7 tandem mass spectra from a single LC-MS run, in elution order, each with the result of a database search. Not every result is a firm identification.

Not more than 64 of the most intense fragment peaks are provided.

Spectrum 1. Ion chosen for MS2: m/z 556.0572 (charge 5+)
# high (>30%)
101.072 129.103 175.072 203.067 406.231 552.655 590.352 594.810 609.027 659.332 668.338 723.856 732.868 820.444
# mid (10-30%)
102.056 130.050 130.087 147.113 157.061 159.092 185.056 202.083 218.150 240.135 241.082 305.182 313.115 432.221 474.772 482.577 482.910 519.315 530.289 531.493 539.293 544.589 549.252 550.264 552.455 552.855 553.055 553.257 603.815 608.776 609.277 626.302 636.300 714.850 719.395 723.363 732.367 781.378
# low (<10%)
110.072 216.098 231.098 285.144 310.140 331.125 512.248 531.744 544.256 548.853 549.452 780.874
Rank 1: ESKPPDSSKDECM[+15.9949]VKWCAIGHQER
Posterior probability: 40%
Alternatives: ESKP[+15.9949]PDSSKDECMVKWCAIGHQER (prob. 10%); ESKPP[+15.9949]DSSKDECMVKWCAIGHQER (prob. 10%)
The doubt is over which residue is modified.
Neutral mass: 2775.250 Da
Peaks accounted for for the first candidate:
ion	m/z
immonium Q	101.072
a1	102.056
immonium H	110.072
immonium W	159.092
y4 2+	285.144
y3	432.221
y9 2+	550.264
prec-H2O 5+	552.455
prec-NH3 5+	552.655
prec-NH3 5+ isotope	552.855
prec-NH3 5+ 2nd isotope	553.055
prec-NH3 5+ 3rd isotope	553.257
y5-NH3	609.277
y5	626.302
b6-H2O	636.300

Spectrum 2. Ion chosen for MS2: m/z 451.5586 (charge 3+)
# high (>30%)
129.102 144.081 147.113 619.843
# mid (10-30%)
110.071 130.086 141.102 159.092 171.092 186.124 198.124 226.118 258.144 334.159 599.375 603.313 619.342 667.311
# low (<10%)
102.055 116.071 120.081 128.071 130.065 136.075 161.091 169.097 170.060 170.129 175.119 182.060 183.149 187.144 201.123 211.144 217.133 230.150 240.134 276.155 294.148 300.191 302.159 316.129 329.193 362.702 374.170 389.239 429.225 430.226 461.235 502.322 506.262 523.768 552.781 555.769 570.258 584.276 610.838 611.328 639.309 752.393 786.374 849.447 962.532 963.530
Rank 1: GKWEK[+57.0215]PFEM[+15.9949]K
Posterior probability: 45%
Alternatives: GK[+57.0215]WEKPFEM[+15.9949]K (prob. 15%); GKWE[+57.0215]KPFEM[+15.9949]K (prob. 10%)
The doubt is over which residue is modified.
Neutral mass: 1351.654 Da
Peaks accounted for for the first candidate:
ion	m/z
immonium E	102.055
immonium F	120.081
y1-H2O	129.102
y1-NH3	130.086
y1	147.113
immonium W	159.092
b2-NH3	169.097
b2	186.124
y2-CH4SO	230.150
y2	294.148
y5-CH4SO 2+	302.159
y5 2+	334.159
internal-PFE	374.170
prec-CH4SO 3+	430.226
y4-CH4SO	506.262
y4	570.258
y8 2+	584.276
y5-CH4SO	603.313
y5	667.311

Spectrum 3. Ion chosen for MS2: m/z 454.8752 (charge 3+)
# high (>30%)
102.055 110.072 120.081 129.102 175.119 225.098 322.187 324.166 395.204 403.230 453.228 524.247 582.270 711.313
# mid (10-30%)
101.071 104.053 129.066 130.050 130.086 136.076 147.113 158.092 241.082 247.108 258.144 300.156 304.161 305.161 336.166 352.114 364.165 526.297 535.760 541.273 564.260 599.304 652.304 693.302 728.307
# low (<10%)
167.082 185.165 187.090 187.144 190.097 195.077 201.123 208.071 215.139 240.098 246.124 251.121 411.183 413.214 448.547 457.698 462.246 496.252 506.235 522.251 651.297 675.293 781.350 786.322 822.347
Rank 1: SHVAEQEEMFR
Posterior probability: 99%
Share of listed intensity explained: 66% | Neutral mass: 1361.604 Da | Termini: one end was not made by the enzyme | Order not shown by the fragments: S1-H2
Peaks accounted for:
ion	m/z
immonium Q	101.071
immonium E	102.055
immonium M	104.053
immonium H	110.072
immonium F	120.081
y1-NH3	158.092
y1	175.119
b2	225.098
internal-VAE	300.156
y2-NH3	305.161
y2	322.187
b3	324.166
b4	395.204
y6-H2O 2+	411.183
y3	453.228
a5	496.252
b5-H2O	506.235
b5	524.247
y4-H2O	564.260
y4	582.270
b6	652.304
y5-H2O	693.302
y5	711.313
b7	781.350
y6-NH3	822.347

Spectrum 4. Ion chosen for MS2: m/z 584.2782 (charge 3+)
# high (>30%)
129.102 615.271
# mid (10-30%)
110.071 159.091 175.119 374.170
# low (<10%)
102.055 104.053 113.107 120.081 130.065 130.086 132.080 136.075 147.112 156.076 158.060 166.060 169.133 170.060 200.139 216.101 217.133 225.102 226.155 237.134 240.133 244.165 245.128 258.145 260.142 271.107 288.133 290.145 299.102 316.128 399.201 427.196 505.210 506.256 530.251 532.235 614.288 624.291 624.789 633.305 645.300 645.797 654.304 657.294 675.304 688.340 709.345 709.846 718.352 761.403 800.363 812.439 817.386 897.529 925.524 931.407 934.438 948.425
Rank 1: no peptide assigned
Neutral mass: 1749.813 Da

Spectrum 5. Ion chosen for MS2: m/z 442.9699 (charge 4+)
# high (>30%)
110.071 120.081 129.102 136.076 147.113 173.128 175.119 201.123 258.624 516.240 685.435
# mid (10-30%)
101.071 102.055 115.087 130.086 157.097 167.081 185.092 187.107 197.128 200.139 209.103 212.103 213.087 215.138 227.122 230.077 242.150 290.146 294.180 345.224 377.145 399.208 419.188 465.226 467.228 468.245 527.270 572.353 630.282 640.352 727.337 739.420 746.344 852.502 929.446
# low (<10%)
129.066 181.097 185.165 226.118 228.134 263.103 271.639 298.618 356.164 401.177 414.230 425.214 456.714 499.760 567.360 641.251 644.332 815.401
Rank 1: KHSTVFDNLPNPEDR
Posterior probability: 99%
Share of listed intensity explained: 35% | Neutral mass: 1767.850 Da | Termini: one end was not made by the enzyme | Order not shown by the fragments: K1-D7
Peaks accounted for:
ion	m/z
immonium E	102.055
immonium H	110.071
immonium F	120.081
y1	175.119
y4 2+	258.624
y2	290.146
internal-FDN	377.145
y3-H2O	401.177
y3	419.188
internal-HSTV	425.214
b8-NH3 2+	456.714
b8 2+	465.226
y4	516.240
y5	630.282
y6	727.337
b7	815.401
b8	929.446

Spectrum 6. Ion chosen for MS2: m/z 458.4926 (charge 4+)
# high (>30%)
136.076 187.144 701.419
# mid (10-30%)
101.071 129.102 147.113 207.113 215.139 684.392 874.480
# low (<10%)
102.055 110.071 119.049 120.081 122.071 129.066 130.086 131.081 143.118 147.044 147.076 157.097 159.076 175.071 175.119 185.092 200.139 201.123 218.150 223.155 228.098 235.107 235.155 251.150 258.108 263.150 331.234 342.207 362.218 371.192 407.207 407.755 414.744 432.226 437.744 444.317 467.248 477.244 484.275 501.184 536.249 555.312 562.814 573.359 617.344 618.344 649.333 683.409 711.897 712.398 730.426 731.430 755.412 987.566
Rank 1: YASSANLHLPKLSISET
Posterior probability: 90%
Share of listed intensity explained: 24% | Neutral mass: 1829.941 Da | Termini: one end was not made by the enzyme | Order not shown by the fragments: Y1-A2, A5-L7, P10-K11, S13-T17
Peaks accounted for:
ion	m/z
y1-H2O	102.055
immonium H	110.071
immonium Y	136.076
a2	207.113
b2	235.107
y8 2+	437.744
y5	536.249
y10 2+	562.814
y6	649.333
y13 2+	711.897
y13 2+ isotope	712.398
y14 2+	755.412
y8	874.480
y9	987.566

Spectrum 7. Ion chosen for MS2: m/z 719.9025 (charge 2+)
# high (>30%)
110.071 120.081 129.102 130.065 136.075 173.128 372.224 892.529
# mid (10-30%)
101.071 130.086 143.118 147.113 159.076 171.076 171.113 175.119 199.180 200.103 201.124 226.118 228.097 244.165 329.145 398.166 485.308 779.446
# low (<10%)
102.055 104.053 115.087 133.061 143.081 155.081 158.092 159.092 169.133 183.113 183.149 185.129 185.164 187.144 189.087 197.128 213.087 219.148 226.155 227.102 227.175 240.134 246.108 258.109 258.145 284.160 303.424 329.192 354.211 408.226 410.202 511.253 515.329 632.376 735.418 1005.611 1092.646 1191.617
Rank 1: TGSTSIIFFLPQK
Posterior probability: 99%
Share of listed intensity explained: 47% | Neutral mass: 1437.790 Da | Termini: one end was not made by the enzyme | Order not shown by the fragments: T1-G2, P11-Q12
Peaks accounted for:
ion	m/z
immonium Q	101.071
immonium F	120.081
y1-H2O	129.102
y1-NH3	130.086
y1	147.113
b2	159.076
b3-H2O	228.097
b3	246.108
y2-NH3	258.145
b4-H2O	329.145
y3-H2O	354.211
y3	372.224
internal-IFF	408.226
y4	485.308
y5	632.376
y6	779.446
y7	892.529
y8	1005.611
y9	1092.646

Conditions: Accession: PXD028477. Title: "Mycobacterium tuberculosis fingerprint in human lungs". Species listed for the study: Homo sapiens and Mycobacterium tuberculosis H37Rv. EBC lyophilised; 35 µg protein in 5% SDS, TCEP/chloroacetamide, S-Trap trypsin digestion; nanoLC C18 50 cm, 60 min gradient, Q Exactive HF-X DDA top12 HCD; Mascot search against human and M. tuberculosis H37Rv. Sample details: material: exhaled breath condensate; extract: total protein, trypsin digest. Digested with trypsin. The instrument in this experiment was Q Exactive HF-X.